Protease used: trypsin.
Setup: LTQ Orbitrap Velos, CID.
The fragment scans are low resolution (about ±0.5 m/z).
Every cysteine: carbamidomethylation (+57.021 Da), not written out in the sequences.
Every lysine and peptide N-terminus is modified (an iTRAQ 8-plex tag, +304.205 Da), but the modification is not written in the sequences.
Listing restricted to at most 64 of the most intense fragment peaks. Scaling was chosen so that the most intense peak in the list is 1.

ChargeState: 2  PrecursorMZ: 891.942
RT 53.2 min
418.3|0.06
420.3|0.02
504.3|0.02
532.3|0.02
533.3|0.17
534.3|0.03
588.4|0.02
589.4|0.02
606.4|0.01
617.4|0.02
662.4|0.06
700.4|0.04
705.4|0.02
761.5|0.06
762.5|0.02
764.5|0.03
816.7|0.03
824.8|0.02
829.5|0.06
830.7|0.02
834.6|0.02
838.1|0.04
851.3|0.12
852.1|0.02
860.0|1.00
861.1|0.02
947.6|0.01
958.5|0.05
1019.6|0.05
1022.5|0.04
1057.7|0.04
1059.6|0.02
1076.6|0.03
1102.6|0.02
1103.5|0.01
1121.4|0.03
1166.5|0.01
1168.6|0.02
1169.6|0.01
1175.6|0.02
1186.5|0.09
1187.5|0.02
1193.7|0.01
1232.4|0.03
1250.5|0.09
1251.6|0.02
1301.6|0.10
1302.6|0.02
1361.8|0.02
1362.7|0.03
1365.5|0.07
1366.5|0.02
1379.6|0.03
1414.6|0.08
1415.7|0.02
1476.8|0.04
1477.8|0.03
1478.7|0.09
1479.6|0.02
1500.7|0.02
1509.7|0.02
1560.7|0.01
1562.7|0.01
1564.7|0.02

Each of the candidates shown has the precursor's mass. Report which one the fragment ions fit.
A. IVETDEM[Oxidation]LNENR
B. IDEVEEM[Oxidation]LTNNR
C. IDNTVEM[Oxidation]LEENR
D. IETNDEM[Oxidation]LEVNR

Candidate B, IDEVEEM[Oxidation]LTNNR. Matched b and y ion counts: 4 for A, 13 for B, 4 for C and 3 for D.

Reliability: 0.99
Ions assigned: 504.3 (y4), 617.4 (y5), 764.5 (y6), 1022.5 (y8), 1121.4 (y9), 1250.5 (y10), 1365.5 (y11), 418.3 (b1), 533.3 (b2), 662.4 (b3), 761.5 (b4), 1019.6 (b6), 1362.7 (b9-H2O), 1476.8 (b10-H2O), 534.3 (b2 M+1), 762.5 (b4 M+1), 1251.6 (y10 M+1), 1366.5 (y11 M+1)